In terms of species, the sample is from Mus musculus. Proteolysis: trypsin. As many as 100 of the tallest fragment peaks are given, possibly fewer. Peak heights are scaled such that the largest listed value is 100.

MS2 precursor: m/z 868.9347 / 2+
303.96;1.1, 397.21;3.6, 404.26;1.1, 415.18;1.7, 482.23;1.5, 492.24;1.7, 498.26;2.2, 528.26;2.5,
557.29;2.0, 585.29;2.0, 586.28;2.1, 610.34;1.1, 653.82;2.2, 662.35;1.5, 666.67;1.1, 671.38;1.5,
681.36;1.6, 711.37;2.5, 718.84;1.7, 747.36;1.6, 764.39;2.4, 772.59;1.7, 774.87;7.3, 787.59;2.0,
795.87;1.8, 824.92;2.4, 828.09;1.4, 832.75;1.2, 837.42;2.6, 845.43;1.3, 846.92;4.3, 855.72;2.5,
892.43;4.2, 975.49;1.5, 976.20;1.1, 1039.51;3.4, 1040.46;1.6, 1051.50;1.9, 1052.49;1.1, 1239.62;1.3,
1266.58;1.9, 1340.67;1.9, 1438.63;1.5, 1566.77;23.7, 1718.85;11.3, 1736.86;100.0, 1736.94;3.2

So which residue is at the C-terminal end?
K, that is, lysine.

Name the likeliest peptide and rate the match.
[Carbamidomethyl]-LPETSLFETEETRK 90%

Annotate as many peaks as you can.
397.21 → b3
404.26 → y3
415.18 → internal PETS
498.26 → b4
528.26 → internal PETSL
585.29 → b5
662.35 → y5
774.87 → y13-H2O²⁺
795.87 → b13²⁺
845.43 → b7
892.43 → y7
1039.51 → y8
1239.62 → y10
1340.67 → y11
1566.77 → y13
1736.86 → precursor

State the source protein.
Lysine--tRNA ligase (Kars1, Q99MN1), residues 406 to 419.

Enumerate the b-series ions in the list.
b3, b4, b5, b7 and b13.